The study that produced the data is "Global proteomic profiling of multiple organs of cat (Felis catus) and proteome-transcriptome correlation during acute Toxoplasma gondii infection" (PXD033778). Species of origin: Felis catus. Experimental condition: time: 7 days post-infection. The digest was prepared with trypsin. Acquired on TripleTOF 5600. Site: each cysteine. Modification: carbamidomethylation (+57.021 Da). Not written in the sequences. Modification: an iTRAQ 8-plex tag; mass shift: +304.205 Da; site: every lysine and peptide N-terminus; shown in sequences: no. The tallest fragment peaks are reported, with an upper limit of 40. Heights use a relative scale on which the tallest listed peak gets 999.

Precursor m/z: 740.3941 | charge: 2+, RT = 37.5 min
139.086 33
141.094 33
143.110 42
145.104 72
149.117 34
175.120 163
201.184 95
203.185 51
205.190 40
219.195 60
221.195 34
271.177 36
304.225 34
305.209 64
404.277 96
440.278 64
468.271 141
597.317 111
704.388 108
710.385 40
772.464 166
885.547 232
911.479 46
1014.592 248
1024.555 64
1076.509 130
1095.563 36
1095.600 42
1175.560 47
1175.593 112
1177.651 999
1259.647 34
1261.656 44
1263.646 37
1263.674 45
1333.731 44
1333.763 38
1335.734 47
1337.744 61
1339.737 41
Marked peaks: y(1) = 175.120; y(5) = 704.388; y(9) = 1076.509; b(1) = 404.277
Likeliest peptide: VAGEDMLVWR
Reliability: fairly confident, 90%
Alternative assignments: nothing close
Calculated monoisotopic mass: 1478.7858 Da | Mass error: -8.2 ppm | Explained intensity: 13% | Cleavages seen: 3 of 9 | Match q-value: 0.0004 | Protein match: LEM domain-containing protein (LEMD2, A0ABI7YTS9) | Residues: 527-536 | Order not shown by the fragments: A2-D5, M6-W9